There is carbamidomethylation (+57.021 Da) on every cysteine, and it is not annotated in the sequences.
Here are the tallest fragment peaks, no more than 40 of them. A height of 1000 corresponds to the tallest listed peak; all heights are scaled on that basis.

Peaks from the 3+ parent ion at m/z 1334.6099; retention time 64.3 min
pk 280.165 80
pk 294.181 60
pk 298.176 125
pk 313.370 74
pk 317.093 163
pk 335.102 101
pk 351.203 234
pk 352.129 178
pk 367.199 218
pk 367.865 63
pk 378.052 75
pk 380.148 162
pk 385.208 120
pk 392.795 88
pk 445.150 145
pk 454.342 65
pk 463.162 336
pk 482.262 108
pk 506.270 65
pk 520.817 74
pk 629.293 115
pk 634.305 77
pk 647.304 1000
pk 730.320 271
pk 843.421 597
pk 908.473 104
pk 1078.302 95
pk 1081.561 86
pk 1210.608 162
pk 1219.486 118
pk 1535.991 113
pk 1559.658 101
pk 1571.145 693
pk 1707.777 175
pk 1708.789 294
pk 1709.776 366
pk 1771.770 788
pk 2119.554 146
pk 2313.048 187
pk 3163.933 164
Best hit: CSSQPGLTYDPVPSLSPITTEPINLDDDM[+15.9949]HAEQTEK (0.60) / something unlisted (0.40)
Measured neutral mass: 4000.808 Da
Labelled peaks:
pk 280.165 80 (int(PSL-H2O))
pk 294.181 60 (int(PVP))
pk 298.176 125 (int(PSL))
pk 313.370 74 (?)
pk 317.093 163 (b3-H2O)
pk 335.102 101 (b3)
pk 351.203 234 (?)
pk 352.129 178 (?)
pk 367.199 218 (?)
pk 367.865 63 (?)
pk 378.052 75 (?)
pk 380.148 162 (?)
pk 385.208 120 (int(PSLS))
pk 392.795 88 (?)
pk 445.150 145 (b4-H2O)
pk 454.342 65 (?)
pk 463.162 336 (b4)
pk 482.262 108 (int(PSLSP))
pk 506.270 65 (?)
pk 520.817 74 (?)
pk 629.293 115 (?)
pk 634.305 77 (y5)
pk 647.304 1000 (int(PGLTYD))
pk 730.320 271 (b7)
pk 843.421 597 (?)
pk 908.473 104 (?)
pk 1078.302 95 (?)
pk 1081.561 86 (?)
pk 1210.608 162 (?)
pk 1219.486 118 (y10)
pk 1535.991 113 (?)
pk 1559.658 101 (?)
pk 1571.145 693 (?)
pk 1707.777 175 (y15-CH4SO)
pk 1708.789 294 (y15-CH4SO M+1)
pk 1709.776 366 (?)
pk 1771.770 788 (y15)
pk 2119.554 146 (?)
pk 2313.048 187 (y20)
pk 3163.933 164 (?)

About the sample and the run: Species: Schistosoma mansoni. Recorded for this sample: material: esophageal fragment; time: adult, 45 days after mouse infection. Proteolytic enzyme: trypsin.